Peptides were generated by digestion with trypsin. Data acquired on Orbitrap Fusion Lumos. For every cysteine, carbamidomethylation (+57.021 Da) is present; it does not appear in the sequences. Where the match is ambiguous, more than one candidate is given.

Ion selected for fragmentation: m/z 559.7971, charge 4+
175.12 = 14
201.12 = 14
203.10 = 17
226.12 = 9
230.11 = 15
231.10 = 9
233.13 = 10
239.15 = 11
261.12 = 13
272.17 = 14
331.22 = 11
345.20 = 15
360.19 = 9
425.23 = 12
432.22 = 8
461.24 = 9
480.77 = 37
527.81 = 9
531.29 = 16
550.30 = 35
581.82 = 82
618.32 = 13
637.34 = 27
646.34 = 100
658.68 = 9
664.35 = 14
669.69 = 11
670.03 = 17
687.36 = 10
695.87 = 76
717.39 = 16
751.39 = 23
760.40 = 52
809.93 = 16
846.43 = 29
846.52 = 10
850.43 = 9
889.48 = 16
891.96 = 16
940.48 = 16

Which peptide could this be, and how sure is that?
TQKPYVEVETTPQKFERR 0.99

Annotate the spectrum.
ion	m/z
y10++	646.34
y9++	581.82
y11++	695.87
y12++	760.40
y7++	480.77
b7	846.43
y10-H2O++	637.34
y16+++ isotope	670.03
int. TT	203.10
b6	717.39
y8++	531.29
y13++	809.93
b2	230.11
y1	175.12
b5	618.32
int. PY	261.12
y16+++	669.69
y2	331.22
int. PY-CO	233.13
int. PYV	360.19
int. ET	231.10
int. PQ	226.12

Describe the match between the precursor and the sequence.
The error is -2.5 ppm, given a calculated m/z of 559.7985.